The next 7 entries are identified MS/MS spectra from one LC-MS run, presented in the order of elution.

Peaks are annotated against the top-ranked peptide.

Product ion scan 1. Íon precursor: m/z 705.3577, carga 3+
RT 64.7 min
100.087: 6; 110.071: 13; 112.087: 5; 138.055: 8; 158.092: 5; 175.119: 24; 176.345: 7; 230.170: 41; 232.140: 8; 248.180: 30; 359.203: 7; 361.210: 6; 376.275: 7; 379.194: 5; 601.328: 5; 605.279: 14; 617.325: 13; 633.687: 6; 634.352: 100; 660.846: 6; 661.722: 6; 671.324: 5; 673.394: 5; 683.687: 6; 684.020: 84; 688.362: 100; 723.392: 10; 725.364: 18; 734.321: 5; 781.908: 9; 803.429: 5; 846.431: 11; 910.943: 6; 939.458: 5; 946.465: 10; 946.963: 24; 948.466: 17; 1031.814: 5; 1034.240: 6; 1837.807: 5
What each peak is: 175.119: y1 | 361.210: b1 | 605.279: b3 | 734.321: b4 | 660.846: b7 2+ | 725.364: b8 2+ | 781.908: b9 2+ | 846.431: b10 2+ | 158.092: y1-NH3 | 359.203: y3-CH4SO | 601.328: y5-CH4SO | 684.020: prec-CH4SO 3+ | 112.087: Imm-R-NH3 | 230.170: tag ion
Peptide: (tmt)-MEDETQK(tmt)ELETM(ox)R (prob. 90%)
Explained intensity: 37%; Stretches of unproven order: E2-D3, T5-K7, T11-M12

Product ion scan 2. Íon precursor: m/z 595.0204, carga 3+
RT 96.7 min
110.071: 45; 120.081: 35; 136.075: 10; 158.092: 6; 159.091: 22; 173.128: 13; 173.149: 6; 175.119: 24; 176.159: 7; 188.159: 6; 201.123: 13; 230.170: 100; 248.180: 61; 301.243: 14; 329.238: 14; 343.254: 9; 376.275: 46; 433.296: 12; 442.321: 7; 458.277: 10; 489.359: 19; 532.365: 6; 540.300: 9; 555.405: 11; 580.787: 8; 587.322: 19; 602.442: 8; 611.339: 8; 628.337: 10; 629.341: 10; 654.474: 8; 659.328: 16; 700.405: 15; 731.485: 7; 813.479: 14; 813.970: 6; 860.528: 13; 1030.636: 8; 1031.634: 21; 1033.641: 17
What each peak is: 175.119: y1 | 659.328: y7 | 343.254: b1 | 442.321: b2 | 555.405: b3 | 654.474: b4 | 158.092: y1-NH3 | 230.170: tag ion
Peptide: (tmt)-IVLVQSVRPGGAAMR (prob. 90%)
Explained intensity: 26%; Stretches of unproven order: Q5-R8, P9-M14

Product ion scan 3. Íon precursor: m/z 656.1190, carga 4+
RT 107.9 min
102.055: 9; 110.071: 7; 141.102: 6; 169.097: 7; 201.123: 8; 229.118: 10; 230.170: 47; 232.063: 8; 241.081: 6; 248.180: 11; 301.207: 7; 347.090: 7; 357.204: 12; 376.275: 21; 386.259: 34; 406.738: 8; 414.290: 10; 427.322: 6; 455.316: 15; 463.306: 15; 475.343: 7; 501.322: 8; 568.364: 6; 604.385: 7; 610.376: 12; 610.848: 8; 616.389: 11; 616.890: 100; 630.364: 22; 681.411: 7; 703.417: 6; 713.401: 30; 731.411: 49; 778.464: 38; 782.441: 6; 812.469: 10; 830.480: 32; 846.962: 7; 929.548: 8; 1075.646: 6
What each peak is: 376.275: y1 | 463.306: y2 | 610.376: y3 | 681.411: y4 | 778.464: y5 | 568.364: y6 2+ | 616.890: y7 2+ | 782.441: y10 2+ | 846.962: y11 2+ | 301.207: b1 | 414.290: b2 | 501.322: b3 | 630.364: b4 | 731.411: b5 | 830.480: b6 | 929.548: b7 | 713.401: b5-H2O | 812.469: b6-H2O | 703.417: a5 | 141.102: internal PA-CO | 169.097: internal PA | 201.123: internal LS | 229.118: internal VE | 427.322: internal PK(tmt)-CO | 455.316: internal PK(tmt) | 102.055: Imm-E | 230.170: tag ion
Peptide: (tmt)-ALSETVVEESDPK(tmt)PAFSK(tmt) (prob. 99%)
Explained intensity: 79%; Stretches of unproven order: E9-D11

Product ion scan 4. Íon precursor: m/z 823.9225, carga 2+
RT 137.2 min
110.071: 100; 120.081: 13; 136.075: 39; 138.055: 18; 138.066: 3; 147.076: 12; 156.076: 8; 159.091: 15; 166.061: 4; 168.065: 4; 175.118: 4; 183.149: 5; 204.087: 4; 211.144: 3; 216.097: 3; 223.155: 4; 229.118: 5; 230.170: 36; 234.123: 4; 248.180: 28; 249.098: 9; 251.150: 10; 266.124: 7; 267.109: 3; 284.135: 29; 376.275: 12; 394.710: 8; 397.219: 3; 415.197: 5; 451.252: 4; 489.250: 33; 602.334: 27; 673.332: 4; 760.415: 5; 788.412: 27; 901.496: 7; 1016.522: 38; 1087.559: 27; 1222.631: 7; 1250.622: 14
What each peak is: 147.076: y1 | 284.135: y2 | 397.219: y3 | 489.250: b3 | 602.334: b4 | 788.412: b5 | 901.496: b6 | 1016.522: b7 | 1087.559: b8 | 1250.622: b9 | 266.124: y2-H2O | 267.109: y2-NH3 | 760.415: a5 | 1222.631: a9 | 223.155: internal LH-CO | 229.118: internal DI | 251.150: internal LH | 415.197: internal DIW | 110.071: Imm-H | 136.075: Imm-Y | 159.091: Imm-W | 230.170: tag ion
Peptide: (tmt)-SGDIWLDAYLHQ (prob. 99%)
Explained intensity: 77%; Stretches of unproven order: S1-D3

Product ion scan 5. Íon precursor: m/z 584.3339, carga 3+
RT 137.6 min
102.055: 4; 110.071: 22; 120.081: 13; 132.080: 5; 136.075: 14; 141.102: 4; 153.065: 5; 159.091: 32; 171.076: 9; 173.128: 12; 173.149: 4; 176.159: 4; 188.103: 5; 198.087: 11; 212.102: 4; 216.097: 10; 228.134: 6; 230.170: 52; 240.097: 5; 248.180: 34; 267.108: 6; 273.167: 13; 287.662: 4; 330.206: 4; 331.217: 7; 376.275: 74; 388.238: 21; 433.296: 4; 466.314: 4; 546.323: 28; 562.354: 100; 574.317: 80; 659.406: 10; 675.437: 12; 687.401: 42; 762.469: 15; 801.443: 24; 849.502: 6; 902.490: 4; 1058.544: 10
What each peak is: 376.275: y1 | 562.354: y2 | 675.437: y3 | 762.469: y4 | 849.502: y5 | 331.217: b1 | 388.238: b2 | 574.317: b3 | 687.401: b4 | 801.443: b5 | 902.490: b6 | 273.167: y2-NH3 2+ | 1058.544: b8-H2O | 546.323: a3 | 659.406: a4 | 188.103: internal NT-CO | 198.087: internal NT-H2O | 216.097: internal NT | 228.134: internal IN | 159.091: Imm-W | 230.170: tag ion
Peptide: (tmt)-TGWINTSSIWK(tmt) (prob. 99%)
Explained intensity: 78%; Stretches of unproven order: none

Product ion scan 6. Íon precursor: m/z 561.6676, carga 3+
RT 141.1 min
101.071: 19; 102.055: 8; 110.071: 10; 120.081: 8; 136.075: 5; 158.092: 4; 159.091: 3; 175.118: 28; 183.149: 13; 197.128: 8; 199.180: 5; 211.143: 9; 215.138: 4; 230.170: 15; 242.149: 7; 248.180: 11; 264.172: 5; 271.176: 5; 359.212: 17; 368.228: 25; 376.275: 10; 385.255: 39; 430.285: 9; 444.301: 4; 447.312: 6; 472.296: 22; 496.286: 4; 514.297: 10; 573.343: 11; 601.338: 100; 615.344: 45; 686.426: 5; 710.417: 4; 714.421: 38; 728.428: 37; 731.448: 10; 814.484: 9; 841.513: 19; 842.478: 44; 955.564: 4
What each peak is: 175.118: y1 | 385.255: y3 | 514.297: y4 | 615.344: y5 | 728.428: y6 | 841.513: y7 | 359.212: b1 | 472.296: b2 | 601.338: b3 | 714.421: b4 | 842.478: b5 | 955.564: b6 | 158.092: y1-NH3 | 271.176: y2-NH3 | 368.228: y3-NH3 | 496.286: y4-H2O | 710.417: y6-H2O | 444.301: a2 | 573.343: a3 | 686.426: a4 | 814.484: a5 | 183.149: internal PI-CO | 197.128: internal LT-H2O | 211.143: internal PI | 215.138: internal LT | 242.149: internal LQ | 101.071: Imm-Q | 102.055: Imm-E | 230.170: tag ion
Peptide: (tmt)-ELELQILTEPIR (prob. 99%)
Explained intensity: 87%; Stretches of unproven order: P10-I11

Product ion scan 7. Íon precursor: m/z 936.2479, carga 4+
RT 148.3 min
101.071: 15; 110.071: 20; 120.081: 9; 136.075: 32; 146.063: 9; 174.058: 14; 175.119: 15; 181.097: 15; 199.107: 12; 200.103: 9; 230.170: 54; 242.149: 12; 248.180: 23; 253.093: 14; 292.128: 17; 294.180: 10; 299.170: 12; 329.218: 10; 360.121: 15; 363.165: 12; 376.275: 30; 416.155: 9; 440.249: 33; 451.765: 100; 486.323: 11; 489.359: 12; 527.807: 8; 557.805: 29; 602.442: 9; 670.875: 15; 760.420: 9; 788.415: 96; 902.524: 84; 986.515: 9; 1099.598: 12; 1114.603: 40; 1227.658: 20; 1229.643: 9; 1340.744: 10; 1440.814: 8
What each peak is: 175.119: y1 | 902.524: y6 | 451.765: y6 2+ | 1114.603: y8 | 557.805: y8 2+ | 174.058: b1 | 360.121: b3 | 788.415: b5 | 986.515: b7 | 1099.598: b8 | 1227.658: b9 | 1340.744: b10 | 670.875: b10 2+ | 146.063: a1 | 760.420: a5 | 181.097: internal PT-H2O | 199.107: internal PT | 200.103: internal QA | 242.149: internal LQ | 253.093: internal HD | 292.128: internal YQ | 299.170: internal QAV | 363.165: internal YQA | 416.155: internal YHD | 440.249: internal PTLQ | 486.323: internal GAK(tmt) | 101.071: Imm-Q | 110.071: Imm-H | 136.075: Imm-Y | 230.170: tag ion
Peptide: (ac)-MEGAK(tmt)PTLQLVYQAVQALYHDPDPSGK(tmt)ER (prob. 90%)
Explained intensity: 85%; Stretches of unproven order: E2-G3, A4-K5, P6-T7, V11-D21, P22-D23, P24-E28

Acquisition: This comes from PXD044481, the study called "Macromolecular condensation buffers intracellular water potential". The sample analysed here came from Mus musculus. Primary mouse lung fibroblasts were adapted for two weeks to different temperatures and medium osmolarities to study proteome and phosphoproteome adaptation to changes in water potential. Ten samples (five conditions in duplicate) were TMT-labelled, pooled and fractionated. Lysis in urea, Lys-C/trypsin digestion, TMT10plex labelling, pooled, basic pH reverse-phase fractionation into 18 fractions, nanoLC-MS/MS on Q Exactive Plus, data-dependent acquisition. The sample: material: primary lung fibroblasts; tmt channels: control, hypoosmotic, hyperosmotic, low temperature, high temperature (duplicates) mixed in one run. Digestion of the proteins employed trypsin. Fragmentation: HCD.